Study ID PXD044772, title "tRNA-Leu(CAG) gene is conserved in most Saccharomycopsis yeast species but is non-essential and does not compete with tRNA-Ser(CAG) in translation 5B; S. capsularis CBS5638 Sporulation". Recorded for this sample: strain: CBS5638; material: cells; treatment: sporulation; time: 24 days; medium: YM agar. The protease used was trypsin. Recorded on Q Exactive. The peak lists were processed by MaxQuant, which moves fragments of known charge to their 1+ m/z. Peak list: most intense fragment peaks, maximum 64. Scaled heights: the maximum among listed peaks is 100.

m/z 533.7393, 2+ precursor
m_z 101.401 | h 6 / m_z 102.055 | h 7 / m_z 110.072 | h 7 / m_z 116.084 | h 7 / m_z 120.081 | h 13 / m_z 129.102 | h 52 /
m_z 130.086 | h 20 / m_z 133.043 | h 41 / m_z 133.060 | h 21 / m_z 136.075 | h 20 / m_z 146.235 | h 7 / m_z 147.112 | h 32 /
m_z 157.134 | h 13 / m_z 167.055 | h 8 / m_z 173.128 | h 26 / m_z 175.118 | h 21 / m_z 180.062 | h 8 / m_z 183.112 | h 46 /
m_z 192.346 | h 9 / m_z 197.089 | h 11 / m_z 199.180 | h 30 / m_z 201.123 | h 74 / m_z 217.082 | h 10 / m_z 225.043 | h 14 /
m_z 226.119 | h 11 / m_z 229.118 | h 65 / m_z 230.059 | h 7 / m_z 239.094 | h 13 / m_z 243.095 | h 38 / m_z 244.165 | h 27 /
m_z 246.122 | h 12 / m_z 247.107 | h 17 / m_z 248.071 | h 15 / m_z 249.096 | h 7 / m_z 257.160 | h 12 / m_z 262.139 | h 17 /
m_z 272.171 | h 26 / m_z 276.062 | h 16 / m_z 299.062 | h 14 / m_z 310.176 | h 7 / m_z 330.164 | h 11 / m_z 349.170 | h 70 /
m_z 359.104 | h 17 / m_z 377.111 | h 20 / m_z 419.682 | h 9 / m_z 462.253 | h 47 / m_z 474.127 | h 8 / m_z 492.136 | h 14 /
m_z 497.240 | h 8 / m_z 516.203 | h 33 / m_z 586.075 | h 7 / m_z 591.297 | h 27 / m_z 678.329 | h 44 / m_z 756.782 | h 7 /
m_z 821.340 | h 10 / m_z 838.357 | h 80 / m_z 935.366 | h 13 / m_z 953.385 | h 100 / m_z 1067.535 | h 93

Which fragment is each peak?
147.112: y1 +K | 262.139: y2 +D | 349.170: y3 +S | 462.253: y4 +L | 591.297: y5 +E | 678.329: y6 +S | 838.357: y7 +C(+57.02) | 419.682: y7++ | 953.385: y8 +D | 229.118: b2 +ID | 129.102: y1-H2O | 130.086: y1-NH3 | 935.366: y8-H2O | 201.123: a2 | 217.082: internal SE | 230.059: internal C(+57.02)S-H2O | 248.071: internal C(+57.02)S | 276.062: internal DC(+57.02) | 330.164: internal SEL | 359.104: internal C(+57.02)SE-H2O | 377.111: internal C(+57.02)SE | 492.136: internal DC(+57.02)SE | 102.055: imm(E) | 133.043: imm(C(cam))

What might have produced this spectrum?
IDC(+57.02)SELSDK
Assignment confidence: almost certain, 99%
Runners-up: none

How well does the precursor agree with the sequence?
With a calculated m/z of 533.7397, the error comes to -0.7 ppm.